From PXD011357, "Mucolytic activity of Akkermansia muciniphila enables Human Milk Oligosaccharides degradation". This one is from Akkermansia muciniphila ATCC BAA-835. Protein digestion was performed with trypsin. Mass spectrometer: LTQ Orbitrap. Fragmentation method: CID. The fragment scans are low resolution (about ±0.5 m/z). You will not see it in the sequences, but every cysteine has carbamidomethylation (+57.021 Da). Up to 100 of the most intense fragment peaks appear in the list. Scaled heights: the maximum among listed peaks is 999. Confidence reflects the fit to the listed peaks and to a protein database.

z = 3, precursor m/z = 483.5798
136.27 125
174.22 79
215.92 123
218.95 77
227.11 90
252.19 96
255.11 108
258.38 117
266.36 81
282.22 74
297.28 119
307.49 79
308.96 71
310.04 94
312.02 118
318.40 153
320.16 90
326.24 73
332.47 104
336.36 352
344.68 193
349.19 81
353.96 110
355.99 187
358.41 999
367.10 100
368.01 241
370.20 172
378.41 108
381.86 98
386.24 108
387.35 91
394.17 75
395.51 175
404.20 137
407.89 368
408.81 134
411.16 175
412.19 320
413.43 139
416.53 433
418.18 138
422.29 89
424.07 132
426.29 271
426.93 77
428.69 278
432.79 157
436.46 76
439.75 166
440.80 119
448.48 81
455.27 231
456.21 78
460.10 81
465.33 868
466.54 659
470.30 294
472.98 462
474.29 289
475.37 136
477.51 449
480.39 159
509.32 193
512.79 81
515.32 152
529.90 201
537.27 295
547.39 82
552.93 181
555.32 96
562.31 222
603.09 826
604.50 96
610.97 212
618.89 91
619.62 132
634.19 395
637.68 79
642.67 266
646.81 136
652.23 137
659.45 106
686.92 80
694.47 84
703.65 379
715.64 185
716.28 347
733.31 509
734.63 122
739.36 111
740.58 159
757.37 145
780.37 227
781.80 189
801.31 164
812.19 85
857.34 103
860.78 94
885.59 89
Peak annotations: 367.10 -> y6^2, 404.20 -> y3 or b3, 407.89 -> b8^2, 472.98 -> b9^2, 477.51 -> prec-H2O^3, 603.09 -> b6, 634.19 -> y5, 716.28 -> b7, 733.31 -> y6
Rank 1: CKDAGAIVETAWK, probability 95%
Precursor error: +3.2 ppm
Bond coverage: 4 of 12
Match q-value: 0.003
Protein match: UDP-glucose 4-epimerase (Amuc_1125, B2UR66)